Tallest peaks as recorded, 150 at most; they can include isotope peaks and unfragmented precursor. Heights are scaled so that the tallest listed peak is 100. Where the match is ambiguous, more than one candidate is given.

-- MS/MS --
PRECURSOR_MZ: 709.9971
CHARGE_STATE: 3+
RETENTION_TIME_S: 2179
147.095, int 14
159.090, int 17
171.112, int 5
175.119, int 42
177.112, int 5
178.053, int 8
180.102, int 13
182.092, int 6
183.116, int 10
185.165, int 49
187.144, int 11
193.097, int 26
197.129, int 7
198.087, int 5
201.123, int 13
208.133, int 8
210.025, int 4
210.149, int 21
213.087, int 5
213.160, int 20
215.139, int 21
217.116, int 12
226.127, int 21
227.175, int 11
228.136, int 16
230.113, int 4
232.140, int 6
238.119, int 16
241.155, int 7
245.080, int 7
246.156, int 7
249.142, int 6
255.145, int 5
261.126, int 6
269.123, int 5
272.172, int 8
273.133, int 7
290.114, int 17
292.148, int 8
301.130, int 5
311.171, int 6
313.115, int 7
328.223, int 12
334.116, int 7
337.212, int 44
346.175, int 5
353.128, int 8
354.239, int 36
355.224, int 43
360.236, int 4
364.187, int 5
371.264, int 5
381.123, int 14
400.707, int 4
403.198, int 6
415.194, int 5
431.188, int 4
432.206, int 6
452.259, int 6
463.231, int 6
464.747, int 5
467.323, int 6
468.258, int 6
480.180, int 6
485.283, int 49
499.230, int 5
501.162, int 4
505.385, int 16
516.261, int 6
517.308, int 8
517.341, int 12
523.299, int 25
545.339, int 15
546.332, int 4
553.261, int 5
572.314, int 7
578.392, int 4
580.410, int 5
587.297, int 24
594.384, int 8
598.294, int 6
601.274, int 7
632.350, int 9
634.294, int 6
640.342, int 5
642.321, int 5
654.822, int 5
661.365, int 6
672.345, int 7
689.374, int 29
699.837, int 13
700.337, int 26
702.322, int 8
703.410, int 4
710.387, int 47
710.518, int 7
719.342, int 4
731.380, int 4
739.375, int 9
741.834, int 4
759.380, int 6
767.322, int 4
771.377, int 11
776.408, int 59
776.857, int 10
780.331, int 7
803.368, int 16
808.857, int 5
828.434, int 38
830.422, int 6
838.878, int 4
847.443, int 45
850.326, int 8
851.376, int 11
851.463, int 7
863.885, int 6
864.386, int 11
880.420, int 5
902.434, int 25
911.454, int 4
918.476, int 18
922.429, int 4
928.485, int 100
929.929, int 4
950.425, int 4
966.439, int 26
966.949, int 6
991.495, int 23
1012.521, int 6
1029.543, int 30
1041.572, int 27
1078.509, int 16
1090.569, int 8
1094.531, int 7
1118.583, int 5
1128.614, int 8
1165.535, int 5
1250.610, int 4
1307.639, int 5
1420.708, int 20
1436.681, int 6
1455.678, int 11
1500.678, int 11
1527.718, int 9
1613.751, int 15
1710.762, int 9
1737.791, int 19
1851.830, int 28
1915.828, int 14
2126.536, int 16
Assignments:
175.119 → y1
272.172 → y2
516.261 → y4
587.297 → y5
702.322 → y6
803.368 → y7
966.439 → y8
1094.531 → y9
1500.678 → y13
1915.828 → y16
213.160 → b2
255.145 → y2-NH3
452.259 → y4-CH4SO
499.230 → y4-NH3
523.299 → y5-CH4SO
739.375 → y7-CH4SO
902.434 → y8-CH4SO
1250.610 → y11-CH4SO
1307.639 → y12-CH4SO
1436.681 → y13-CH4SO
741.834 → y13-H2O++
1737.791 → y15-CH4SO
1851.830 → y16-CH4SO
185.165 → a2
159.090 → imm. W
Sequences that fit:
- LVNWDEGGYKYTDAPM(+15.99)PR (confidence 0.99)
Modified residues: oxidation on M16
Formula: C95H138N24O30S
Theoretical neutral mass: 2126.9731 Da
Precursor error: -1.7 ppm
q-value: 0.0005
Source protein: AMP-dependent synthetase/ligase domain-containing protein (LOC112274105, A9U3Q4)
Residues: 486-503
Residues the ladder does not order: L1-V2, N3-D5, E6-Y9, P15-M16

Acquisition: The sample: organism: Physcomitrella patens. The proteins were cleaved with trypsin. Mass spectrometer: Q Exactive.